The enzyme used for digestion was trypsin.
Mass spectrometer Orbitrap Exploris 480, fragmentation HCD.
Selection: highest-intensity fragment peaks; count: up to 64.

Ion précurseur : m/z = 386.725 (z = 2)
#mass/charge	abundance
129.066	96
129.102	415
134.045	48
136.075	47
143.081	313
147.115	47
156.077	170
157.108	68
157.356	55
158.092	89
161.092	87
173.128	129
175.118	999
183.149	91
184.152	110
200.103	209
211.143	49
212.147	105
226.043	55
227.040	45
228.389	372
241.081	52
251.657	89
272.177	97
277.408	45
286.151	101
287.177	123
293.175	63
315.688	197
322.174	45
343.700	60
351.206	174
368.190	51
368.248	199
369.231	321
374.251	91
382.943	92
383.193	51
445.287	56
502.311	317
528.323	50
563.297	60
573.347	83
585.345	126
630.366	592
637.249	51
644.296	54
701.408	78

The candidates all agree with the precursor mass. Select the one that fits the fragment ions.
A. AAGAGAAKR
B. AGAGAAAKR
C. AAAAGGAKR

AAGAGAAKR, choice A.

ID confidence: secure
Peak labels: 175.118 y1 | 374.251 y3 | 445.287 y4 | 502.311 y5 | 251.657 y5^2+ | 573.347 y6 | 287.177 y6^2+ | 630.366 y7 | 315.688 y7^2+ | 701.408 y8 | 351.206 y8^2+ | 143.081 b2 | 200.103 b3 | 157.108 y1-18 | 158.092 y1-17 | 129.066 int AG